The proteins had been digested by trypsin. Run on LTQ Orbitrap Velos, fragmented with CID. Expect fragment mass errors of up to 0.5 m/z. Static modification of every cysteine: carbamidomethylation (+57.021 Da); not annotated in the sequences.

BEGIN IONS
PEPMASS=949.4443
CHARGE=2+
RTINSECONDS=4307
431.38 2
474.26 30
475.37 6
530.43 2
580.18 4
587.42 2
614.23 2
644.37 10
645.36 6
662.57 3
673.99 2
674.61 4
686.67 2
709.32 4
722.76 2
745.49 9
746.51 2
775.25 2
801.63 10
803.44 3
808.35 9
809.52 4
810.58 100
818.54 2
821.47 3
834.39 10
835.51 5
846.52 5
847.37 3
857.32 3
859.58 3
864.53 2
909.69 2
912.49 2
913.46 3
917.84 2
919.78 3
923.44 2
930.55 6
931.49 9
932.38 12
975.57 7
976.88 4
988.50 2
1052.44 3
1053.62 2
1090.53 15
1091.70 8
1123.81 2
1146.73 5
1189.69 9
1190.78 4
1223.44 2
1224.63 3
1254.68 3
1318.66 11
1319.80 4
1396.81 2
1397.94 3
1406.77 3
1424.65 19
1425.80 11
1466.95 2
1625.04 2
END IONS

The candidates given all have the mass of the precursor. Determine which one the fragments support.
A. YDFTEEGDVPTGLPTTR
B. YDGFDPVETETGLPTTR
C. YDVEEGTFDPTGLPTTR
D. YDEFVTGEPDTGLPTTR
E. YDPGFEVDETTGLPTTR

Choice E (YDPGFEVDETTGLPTTR).

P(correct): 0.99
Fragment ions:
- 474.26: y4
- 587.42: y5
- 644.37: y6
- 745.49: y7
- 846.52: y8
- 975.57: y9
- 1090.53: y10
- 1189.69: y11
- 1318.66: y12
- 810.58: y15^2
- 580.18: b5
- 709.32: b6
- 808.35: b7
- 923.44: b8
- 1052.44: b9
- 1254.68: b11
- 1424.65: b13
- 801.63: y15-18^2
- 1406.77: b13-18
- 475.37: y4+i
- 746.51: y7+i
- 809.52: b7+i
- 847.37: y8+i
- 1053.62: b9+i
- 1091.70: y10+i
- 1190.78: y11+i
- 1319.80: y12+i
- 1425.80: b13+i